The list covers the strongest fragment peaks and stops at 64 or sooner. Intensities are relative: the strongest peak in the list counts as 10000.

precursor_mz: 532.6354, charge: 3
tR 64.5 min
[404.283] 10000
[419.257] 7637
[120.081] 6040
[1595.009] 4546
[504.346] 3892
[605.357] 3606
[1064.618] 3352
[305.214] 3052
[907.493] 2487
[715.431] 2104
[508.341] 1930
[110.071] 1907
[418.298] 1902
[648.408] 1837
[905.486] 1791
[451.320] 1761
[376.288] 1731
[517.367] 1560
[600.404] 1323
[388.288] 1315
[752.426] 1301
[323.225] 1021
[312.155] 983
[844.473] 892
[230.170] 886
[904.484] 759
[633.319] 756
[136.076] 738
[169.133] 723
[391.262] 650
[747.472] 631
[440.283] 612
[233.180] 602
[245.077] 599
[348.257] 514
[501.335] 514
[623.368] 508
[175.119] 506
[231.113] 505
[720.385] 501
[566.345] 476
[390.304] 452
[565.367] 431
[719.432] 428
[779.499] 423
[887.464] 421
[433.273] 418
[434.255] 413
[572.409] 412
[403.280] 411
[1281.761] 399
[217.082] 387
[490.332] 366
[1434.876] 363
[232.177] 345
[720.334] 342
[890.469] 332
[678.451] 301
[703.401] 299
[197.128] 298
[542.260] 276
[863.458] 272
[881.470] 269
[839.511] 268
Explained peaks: y1 +K(tmtpro) (451.320); y2 +G (508.341); y3 +D(-h2o) (605.357); y4 +F (752.426); y5 +E (881.470); b1 +(tmtpro)-V (404.283); b2 +P (501.335); b3 +V (600.404); b4 +D (715.431); b5 +E (844.473); y2-H2O (490.332); y5-H2O (863.458); a1 (376.288); a3 (572.409); int(PVD) (312.155); F immonium (120.081); cleaved tag (305.214)
Shortlist:
1. (tmtpro)-VPVDEFD(-h2o)GK(tmtpro) (confidence 0.90)
Modifications: a TMTpro tag on the N-terminus, dehydration on D7 and a TMTpro tag on K9
Calculated mass: 1594.8852 Da
Mass error: -0.5 ppm
Intensity explained: 42%
Bonds covered: 8 of 8
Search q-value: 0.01
Protein match: ATP-dependent RNA helicase DDX1 (Ddx1, Q641Y8)
Location: 679-687
Protein's organism: Rattus norvegicus

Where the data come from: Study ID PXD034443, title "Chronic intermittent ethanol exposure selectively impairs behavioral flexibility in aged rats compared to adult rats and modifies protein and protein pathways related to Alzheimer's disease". Sample: Rattus norvegicus. Conditions of this sample: material: hippocampus; time: aged (70 weeks old at start); tmt mix: ethanol gavage and water gavage rats; fraction: 20. Proteolysis was carried out with trypsin. Spectrometer: Q Exactive HF.